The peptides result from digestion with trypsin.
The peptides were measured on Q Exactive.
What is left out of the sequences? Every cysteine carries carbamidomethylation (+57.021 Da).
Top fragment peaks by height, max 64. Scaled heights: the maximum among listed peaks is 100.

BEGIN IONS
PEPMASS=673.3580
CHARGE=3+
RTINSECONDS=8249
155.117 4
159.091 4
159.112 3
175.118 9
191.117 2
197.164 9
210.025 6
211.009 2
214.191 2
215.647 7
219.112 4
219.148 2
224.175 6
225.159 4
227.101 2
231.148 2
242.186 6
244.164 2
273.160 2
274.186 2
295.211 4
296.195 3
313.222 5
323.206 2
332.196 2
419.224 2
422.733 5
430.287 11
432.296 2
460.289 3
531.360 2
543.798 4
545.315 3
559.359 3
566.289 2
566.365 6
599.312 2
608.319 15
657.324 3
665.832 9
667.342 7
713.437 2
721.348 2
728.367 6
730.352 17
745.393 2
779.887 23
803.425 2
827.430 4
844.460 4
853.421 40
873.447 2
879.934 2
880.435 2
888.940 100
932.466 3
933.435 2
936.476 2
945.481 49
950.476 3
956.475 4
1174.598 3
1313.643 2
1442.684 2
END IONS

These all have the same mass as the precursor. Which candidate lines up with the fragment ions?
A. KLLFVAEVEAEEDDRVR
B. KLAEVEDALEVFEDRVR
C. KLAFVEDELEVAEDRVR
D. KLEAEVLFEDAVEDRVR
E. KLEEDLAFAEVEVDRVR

Answer: C, KLAFVEDELEVAEDRVR.

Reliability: 0.99
Fragment matches: 175.118 [y(1)], 274.186 [y(2)], 430.287 [y(3)], 215.647 [y(3)++], 545.315 [y(4)], 273.160 [y(4)++], 745.393 [y(6)], 844.460 [y(7)], 422.733 [y(7)++], 543.798 [y(9)++], 608.319 [y(10)++], 665.832 [y(11)++], 730.352 [y(12)++], 779.887 [y(13)++], 853.421 [y(14)++], 888.940 [y(15)++], 945.481 [y(16)++], 242.186 [b(2)], 313.222 [b(3)], 460.289 [b(4)], 559.359 [b(5)], 803.425 [b(7)], 932.466 [b(8)], 1174.598 [b(10)], 657.324 [y(5)-NH3], 728.367 [y(6)-NH3], 827.430 [y(7)-NH3], 956.475 [y(8)-NH3], 599.312 [y(10)-H2O++], 721.348 [y(12)-H2O++], 879.934 [y(15)-H2O++], 936.476 [y(16)-H2O++], 224.175 [b(2)-H2O], 225.159 [b(2)-NH3], 295.211 [b(3)-H2O], 296.195 [b(3)-NH3], 214.191 [a(2)], 432.296 [a(4)], 531.360 [a(5)], 191.117 [internal-AF-CO], 219.112 [internal-AF], 332.196 [internal-LAF], 880.435 [y(15)-H2O++ 13C]